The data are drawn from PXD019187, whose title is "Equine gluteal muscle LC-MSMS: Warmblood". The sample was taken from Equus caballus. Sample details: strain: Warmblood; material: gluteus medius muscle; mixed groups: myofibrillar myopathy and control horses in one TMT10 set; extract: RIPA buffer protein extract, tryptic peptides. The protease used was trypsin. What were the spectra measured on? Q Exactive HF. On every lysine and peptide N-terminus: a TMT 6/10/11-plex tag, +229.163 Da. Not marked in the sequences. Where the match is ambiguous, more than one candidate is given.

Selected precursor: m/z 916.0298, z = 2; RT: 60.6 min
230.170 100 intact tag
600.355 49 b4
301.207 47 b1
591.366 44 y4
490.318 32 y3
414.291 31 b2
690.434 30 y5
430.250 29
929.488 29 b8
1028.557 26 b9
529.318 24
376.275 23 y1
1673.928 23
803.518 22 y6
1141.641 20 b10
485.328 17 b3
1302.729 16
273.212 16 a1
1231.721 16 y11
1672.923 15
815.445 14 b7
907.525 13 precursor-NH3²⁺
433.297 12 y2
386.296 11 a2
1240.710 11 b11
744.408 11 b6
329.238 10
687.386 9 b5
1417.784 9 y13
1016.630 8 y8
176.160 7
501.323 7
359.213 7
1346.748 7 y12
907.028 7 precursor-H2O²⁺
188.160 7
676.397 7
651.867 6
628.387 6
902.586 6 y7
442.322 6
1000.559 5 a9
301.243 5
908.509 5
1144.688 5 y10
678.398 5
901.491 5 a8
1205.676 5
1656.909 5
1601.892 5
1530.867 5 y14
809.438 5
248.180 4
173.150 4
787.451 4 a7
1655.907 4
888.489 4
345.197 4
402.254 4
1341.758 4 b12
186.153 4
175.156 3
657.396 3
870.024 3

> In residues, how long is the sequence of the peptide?
Length: 15 residues.

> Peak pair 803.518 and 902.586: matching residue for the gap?
Observed difference: 99.068. Matching residue: valine (V). Residue mass: 99.068.

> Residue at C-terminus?
Lysine, i.e. K.

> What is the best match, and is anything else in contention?
AIADSGANVIVTGGK 0.99